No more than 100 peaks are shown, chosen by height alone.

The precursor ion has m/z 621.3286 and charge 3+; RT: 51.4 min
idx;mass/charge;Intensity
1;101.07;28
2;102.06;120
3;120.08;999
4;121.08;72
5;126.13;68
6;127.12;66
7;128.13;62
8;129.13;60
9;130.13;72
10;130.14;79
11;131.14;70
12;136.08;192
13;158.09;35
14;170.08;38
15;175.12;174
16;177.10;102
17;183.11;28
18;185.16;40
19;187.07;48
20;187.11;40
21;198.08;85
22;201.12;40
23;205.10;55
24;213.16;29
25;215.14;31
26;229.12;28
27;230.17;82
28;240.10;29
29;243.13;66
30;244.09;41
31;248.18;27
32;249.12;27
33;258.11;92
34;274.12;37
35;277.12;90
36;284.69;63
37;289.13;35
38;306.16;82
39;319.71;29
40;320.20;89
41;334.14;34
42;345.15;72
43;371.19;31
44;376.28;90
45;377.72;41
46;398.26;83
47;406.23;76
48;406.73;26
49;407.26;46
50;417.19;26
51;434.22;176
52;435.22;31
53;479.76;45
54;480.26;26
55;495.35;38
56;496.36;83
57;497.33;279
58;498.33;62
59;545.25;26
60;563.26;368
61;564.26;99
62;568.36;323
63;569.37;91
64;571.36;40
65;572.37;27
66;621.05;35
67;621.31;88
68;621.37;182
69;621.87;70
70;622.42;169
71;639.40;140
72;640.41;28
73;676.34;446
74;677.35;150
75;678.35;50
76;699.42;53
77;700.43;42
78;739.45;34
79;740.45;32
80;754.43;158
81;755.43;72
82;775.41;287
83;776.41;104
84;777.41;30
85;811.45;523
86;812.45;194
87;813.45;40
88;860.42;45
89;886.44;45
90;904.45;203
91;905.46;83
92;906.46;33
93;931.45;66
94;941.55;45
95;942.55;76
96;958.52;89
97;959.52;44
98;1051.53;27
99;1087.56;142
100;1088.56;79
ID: [TMT6plex]-PAVAADGFEVLEQMR (prob. 0.99)
Mods: a TMT 6/10/11-plex tag on the N-terminus
Formula: C79[13C]4H133N20[15N]O25S
Calculated mass: 1860.9607 Da
Precursor mass error: +1.8 ppm
Intensity explained: 77%
Backbone bonds with an ion: 13 of 14
Protein match: histidine kinase (DQK91_03960, A0A6P1ZL53)
Protein positions: 567-581
Taxon: Oceanidesulfovibrio marinus
Measured neutral mass: 1860.964 Da
Residues the ladder does not order: P1-A2
Annotated peaks:
  101.07 immonium Q
  102.06 immonium E
  120.08 immonium F
  121.08 immonium F M+1
  126.13 reporter ion
  127.12 reporter ion
  128.13 reporter ion
  129.13 reporter ion
  130.13 reporter ion
  130.14 reporter ion
  131.14 reporter ion
  158.09 y1-NH3
  175.12 y1
  177.10 int GF-CO
  185.16 int VL-CO
  187.07 int AD
  201.12 int EV-CO
  205.10 int GF
  213.16 int VL
  215.14 int LE-CO
  229.12 int EV
  230.17 cleaved tag
  240.10 int EQ-H2O
  243.13 int LE
  244.09 int ADG
  249.12 int FE-CO
  258.11 int EQ
  277.12 int FE
  289.13 y2-NH3
  306.16 y2
  334.14 int GFE
  371.19 int LEQ
  398.26 b2
  417.19 y3-NH3
  434.22 y3
  435.22 y3 M+1
  497.33 b3
  498.33 b3 M+1
  545.25 y4-H2O
  563.26 y4
  564.26 y4 M+1
  568.36 b4
  569.37 b4 M+1
  639.40 b5
  640.41 b5 M+1
  676.34 y5
  677.35 y5 M+1
  678.35 y5 M+2
  754.43 b6
  755.43 b6 M+1
  775.41 y6
  776.41 y6 M+1
  777.41 y6 M+2
  811.45 b7
  812.45 b7 M+1
  886.44 y7-H2O
  904.45 y7
  905.46 y7 M+1
  906.46 y7 M+2
  958.52 b8
  959.52 b8 M+1
  1051.53 y8
  1087.56 b9
  1088.56 b9 M+1

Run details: The sample derives from Oceanidesulfovibrio marinus. The sample: run type: fraction series; strain: CS1; material: cells. Proteolysis: trypsin. Measured on Q Exactive Plus (HCD).